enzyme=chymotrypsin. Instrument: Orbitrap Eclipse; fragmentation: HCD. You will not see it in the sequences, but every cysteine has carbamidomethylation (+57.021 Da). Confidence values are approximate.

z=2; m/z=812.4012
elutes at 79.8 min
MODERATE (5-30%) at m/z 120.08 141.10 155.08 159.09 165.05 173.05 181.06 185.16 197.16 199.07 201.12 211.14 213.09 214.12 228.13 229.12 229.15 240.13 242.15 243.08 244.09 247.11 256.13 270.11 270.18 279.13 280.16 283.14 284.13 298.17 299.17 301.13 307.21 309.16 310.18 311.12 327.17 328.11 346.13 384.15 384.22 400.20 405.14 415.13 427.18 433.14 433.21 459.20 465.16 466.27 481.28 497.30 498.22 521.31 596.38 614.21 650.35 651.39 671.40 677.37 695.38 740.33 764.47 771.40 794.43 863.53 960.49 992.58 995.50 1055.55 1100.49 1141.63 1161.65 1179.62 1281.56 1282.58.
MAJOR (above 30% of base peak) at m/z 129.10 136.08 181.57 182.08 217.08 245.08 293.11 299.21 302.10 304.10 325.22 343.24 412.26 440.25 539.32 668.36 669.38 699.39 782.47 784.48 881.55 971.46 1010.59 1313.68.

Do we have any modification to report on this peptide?
Nope.

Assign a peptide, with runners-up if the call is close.
1. KTIPGTALVEMGDEY: 0.99

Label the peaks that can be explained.
136.08 [imm. Y] | 182.08 [y1] | 256.13 [internal PGT] | 293.11 [y2-H2O] | 302.10 [internal GDE] | 304.10 [internal MGD] | 311.12 [y2] | 325.22 [b3-H2O] | 327.17 [internal PGTA] | 343.24 [b3] | 433.14 [internal EMGD] | 440.25 [internal PGTAL] | 465.16 [y4-H2O] | 497.30 [b5] | 539.32 [internal PGTALV] | 614.21 [y5] | 651.39 [b7-H2O] | 669.38 [b7] | 764.47 [b8-H2O] | 782.47 [b8] | 863.53 [b9-H2O] | 881.55 [b9] | 992.58 [b10-H2O] | 1010.59 [b10] | 1141.63 [b11] | 1281.56 [y12] | 1313.68 [b13]